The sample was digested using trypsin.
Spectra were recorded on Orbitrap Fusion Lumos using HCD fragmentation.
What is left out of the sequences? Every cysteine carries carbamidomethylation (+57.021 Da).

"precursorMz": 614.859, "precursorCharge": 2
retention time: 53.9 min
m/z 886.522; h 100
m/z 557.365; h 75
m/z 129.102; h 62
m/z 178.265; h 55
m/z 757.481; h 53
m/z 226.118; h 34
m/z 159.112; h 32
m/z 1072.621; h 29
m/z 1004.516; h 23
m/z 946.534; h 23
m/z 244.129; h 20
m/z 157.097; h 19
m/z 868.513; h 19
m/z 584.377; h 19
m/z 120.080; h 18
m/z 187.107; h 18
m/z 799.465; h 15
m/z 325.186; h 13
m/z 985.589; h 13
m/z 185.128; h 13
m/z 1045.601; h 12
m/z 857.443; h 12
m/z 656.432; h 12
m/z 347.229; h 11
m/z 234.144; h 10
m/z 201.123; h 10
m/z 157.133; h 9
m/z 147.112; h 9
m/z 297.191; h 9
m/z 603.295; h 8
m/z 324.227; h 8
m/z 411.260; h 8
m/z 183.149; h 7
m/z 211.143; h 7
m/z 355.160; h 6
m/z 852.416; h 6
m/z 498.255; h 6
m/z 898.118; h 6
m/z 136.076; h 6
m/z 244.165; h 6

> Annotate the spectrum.
147.11 -> y1 +K, 234.14 -> y2 +S, 347.23 -> y3 +L, 557.37 -> y5 +PI, 656.43 -> y6 +V, 757.48 -> y7 +T, 886.52 -> y8 +E, 985.59 -> y9 +V, 1072.62 -> y10 +S, 157.10 -> b2 +GV, 244.13 -> b3 +S, 868.51 -> y8-H2O, 226.12 -> b3-H2O, 325.19 -> b4-H2O, 129.10 -> a2, 159.11 -> VS-CO internal, 183.15 -> PI-CO internal, 187.11 -> VS internal, 201.12 -> TV internal, 211.14 -> PI internal, 324.23 -> PIL internal, 411.26 -> TVPI internal

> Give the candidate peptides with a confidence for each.
GVSVETVPILSK
P(correct): 0.99